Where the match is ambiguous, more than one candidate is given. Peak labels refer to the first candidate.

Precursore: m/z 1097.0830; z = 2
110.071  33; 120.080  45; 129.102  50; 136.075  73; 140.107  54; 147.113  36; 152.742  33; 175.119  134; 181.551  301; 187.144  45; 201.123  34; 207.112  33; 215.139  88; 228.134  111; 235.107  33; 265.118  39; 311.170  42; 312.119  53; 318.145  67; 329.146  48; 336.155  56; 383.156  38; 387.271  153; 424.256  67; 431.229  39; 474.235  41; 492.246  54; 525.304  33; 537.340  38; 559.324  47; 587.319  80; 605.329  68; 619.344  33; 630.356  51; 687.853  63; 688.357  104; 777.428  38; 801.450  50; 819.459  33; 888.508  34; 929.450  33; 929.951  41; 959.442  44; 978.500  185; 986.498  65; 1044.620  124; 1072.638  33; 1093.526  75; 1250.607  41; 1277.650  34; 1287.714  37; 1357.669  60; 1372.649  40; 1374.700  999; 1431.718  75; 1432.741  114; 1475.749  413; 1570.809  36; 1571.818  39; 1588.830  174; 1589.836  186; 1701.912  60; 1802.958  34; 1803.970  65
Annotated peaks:
175.119 → y1 +R
387.271 → y3 +LV
559.324 → y5 +GD
630.356 → y6 +A
777.428 → y7 +F
978.500 → y9 +SN
1093.526 → y10 +D
1277.650 → y11 +K(+56.03)
1374.700 → y12 +P
687.853 → y12 2+
1475.749 → y13 +T
1588.830 → y14 +L
1701.912 → y15 +L
1802.958 → y16 +T
228.134 → b3 +GVA
492.246 → b5 +YT
605.329 → b6 +L
819.459 → b8 +LT
1357.669 → y12-NH3
1570.809 → y14-H2O
1571.818 → y14-NH3
474.235 → b5-H2O
587.319 → b6-H2O
801.450 → b8-H2O
129.102 → a2
187.144 → internal TL-CO
207.112 → internal AY-CO
215.139 → internal TL
235.107 → internal AY
265.118 → internal YT
318.145 → internal AYT-H2O
336.155 → internal AYT
120.080 → Imm-F
136.075 → Imm-Y
688.357 → y12 2+ 13C
1589.836 → y14 13C
1803.970 → y16 13C
What it could be: {"GVAYTLLTPK(+56.03)DSNFAGDLVR": "90%"}
Modifications: propionylation on K10
Theoretical neutral mass: 2192.1477 Da
Mass error: +1.7 ppm
Backbone bonds with an ion: 14 of 19
Order not fixed by the main ion series: G1-A3, S12-N13, G16-D17, L18-V19

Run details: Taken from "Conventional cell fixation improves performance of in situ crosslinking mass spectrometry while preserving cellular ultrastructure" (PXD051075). The study's record names Escherichia coli and Homo sapiens. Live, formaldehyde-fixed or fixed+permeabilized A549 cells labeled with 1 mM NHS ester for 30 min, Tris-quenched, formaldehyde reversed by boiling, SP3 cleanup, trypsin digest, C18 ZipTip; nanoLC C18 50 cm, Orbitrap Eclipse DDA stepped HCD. Experimental condition: strain: A549; material: cells; treatment: 4% formaldehyde fixation; dose: 1 mM labeling reagent; time: 30 min labeling; medium: Ham's F-12K with 10% FBS. The proteins underwent trypsin digestion. The peptide ions were fragmented by HCD; the mass spectrometer was Orbitrap Eclipse.